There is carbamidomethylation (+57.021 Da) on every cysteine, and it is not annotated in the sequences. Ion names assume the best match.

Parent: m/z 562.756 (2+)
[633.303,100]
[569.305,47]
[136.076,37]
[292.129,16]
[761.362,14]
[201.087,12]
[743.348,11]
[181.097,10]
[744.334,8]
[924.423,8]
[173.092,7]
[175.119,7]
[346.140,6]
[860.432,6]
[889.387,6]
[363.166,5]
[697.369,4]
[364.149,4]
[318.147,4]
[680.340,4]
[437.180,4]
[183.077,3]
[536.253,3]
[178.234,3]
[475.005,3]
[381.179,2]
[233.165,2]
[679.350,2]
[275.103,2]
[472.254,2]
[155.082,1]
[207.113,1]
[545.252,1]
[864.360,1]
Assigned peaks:
mz,ion
175.119,y1
437.180,y3
536.253,y4
633.303,y5
761.362,y6
924.423,y7
201.087,b2
364.149,b3
472.254,y4-64
569.305,y5-64
743.348,y6-18
744.334,y6-17
860.432,y7-64
183.077,b2-18
346.140,b3-18
173.092,a2
292.129,internal-YQ
363.166,internal-AYQ
136.076,imm. Y
Best match: EAYQPVM(ox)DR
Assignment confidence: 0.99
Intensity explained: 86%
Bond coverage: 6 of 8
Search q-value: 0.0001
Protein match: Uncharacterized protein LOC113499818 (LOC113499818, A0A7E5W6C4)
Protein positions: 171-179
Observed mass: 1123.497 Da
Order not shown by the fragments: E1-A2, M7-D8

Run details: The study's record names Spodoptera frugiperda and Trichoplusia ni. Experimental condition: strain: High Five; material: cells; extract: tryptic peptides, high pH reversed-phase prefractionated; method: MaxQuant Andromeda peak list, HCD FTMS. The proteins underwent trypsin digestion. Peaks come from MaxQuant's processed lists, in which most multiply charged fragments are given as 1+.